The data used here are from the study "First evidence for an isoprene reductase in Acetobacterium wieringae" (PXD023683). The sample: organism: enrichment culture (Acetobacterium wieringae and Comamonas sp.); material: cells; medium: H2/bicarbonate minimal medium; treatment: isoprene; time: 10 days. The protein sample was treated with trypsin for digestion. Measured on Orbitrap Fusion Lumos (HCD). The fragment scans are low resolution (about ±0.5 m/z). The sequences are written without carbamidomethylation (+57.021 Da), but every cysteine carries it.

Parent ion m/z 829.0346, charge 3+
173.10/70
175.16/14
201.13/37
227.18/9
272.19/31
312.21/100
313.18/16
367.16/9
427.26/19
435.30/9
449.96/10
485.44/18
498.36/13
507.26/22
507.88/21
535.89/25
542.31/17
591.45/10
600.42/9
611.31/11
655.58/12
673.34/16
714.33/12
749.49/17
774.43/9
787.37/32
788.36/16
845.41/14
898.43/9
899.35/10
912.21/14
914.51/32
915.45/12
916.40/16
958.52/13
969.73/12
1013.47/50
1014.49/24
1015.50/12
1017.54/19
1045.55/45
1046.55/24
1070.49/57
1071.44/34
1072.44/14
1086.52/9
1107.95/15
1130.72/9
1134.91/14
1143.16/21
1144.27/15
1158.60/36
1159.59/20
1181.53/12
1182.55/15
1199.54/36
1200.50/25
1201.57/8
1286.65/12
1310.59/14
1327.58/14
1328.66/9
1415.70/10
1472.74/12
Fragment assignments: y1 (175.16), y2 (312.21), y3 (427.26), y4 (542.31), y5 (673.34), y6 (787.37), y7 (916.40), y8 (1013.47), y8 2+ (507.26), y9 (1070.49), y9 2+ (535.89), y10 2+ (600.42), y11 (1327.58), y15 2+ (912.21), y16 2+ (969.73), y18 2+ (1107.95), y19 2+ (1143.16), b2 (201.13), b3 (272.19), b4 (435.30), b8 (914.51), b9 (1045.55), b10 (1158.60), b11 (1286.65), b12 (1415.70), b13 (1472.74), y7-NH3 (899.35), y10-H2O (1181.53), y10-NH3 (1182.55), y10-H2O 2+ (591.45), y11-NH3 (1310.59), a2 (173.10), y10 or y20 2+ (1199.54), y6 isotope (788.36), b8 isotope (915.45), y8 isotope (1014.49), b9 isotope (1046.55), y9 isotope (1071.44), b10 isotope (1159.59), y11 isotope (1328.66)
Shortlist:
1. SLAYIDHNMLQEGPENMDDHR [confident]
Molecular formula: C103H157N31O37S2
Theoretical neutral mass: 2484.0798 Da
Cleavages seen: 18 of 20
Neutral mass: 2484.082 Da
Order taken from the database: S1-L2, H7-N8